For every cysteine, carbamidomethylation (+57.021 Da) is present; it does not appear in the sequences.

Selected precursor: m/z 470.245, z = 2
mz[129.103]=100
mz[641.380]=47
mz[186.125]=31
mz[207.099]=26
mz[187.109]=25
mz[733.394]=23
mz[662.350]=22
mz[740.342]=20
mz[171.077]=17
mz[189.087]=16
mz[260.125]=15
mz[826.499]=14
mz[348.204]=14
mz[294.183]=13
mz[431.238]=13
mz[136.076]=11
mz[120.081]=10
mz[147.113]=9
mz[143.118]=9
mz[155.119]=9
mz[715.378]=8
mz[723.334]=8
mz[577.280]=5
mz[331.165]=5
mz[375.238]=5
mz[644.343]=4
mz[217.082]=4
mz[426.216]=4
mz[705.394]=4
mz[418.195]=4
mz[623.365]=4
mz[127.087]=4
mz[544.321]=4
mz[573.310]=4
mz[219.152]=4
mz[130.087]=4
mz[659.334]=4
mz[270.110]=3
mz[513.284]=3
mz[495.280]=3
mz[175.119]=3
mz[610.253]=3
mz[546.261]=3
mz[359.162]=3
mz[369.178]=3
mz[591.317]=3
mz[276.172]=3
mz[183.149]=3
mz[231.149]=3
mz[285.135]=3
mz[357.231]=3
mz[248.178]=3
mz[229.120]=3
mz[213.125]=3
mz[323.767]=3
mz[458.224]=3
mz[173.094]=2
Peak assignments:
ion	m/z
y(2) +TS	207.10
b(2) +KF	276.17
b(3) +V	375.24
b(5) +ES	591.32
b(6) +A	662.35
b(7) +A	733.39
y(2)-H2O	189.09
y(3)-H2O	260.13
y(4)-H2O	331.17
y(5)-H2O	418.20
b(3)-H2O	357.23
b(5)-H2O	573.31
b(6)-H2O	644.34
b(7)-H2O	715.38
a(2)	248.18
a(7)	705.39
F immonium	120.08
Peptide: KFVESAATS (prob. 99%)
Modifications: none
Monoisotopic mass: 938.4709 Da
Bond coverage: 5 of 8
Cleavage: one end was not made by the enzyme

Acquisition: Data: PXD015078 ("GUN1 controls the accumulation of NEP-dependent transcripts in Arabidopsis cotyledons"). Source organism: Arabidopsis thaliana. Sample details: strain: Col-0; genotype: wild type; material: seedlings (cotyledons); treatment: none (no lincomycin); time: 6 days after sowing; extract: soluble protein fraction. Digestion protease: trypsin. The experiment used Q Exactive as its mass spectrometer.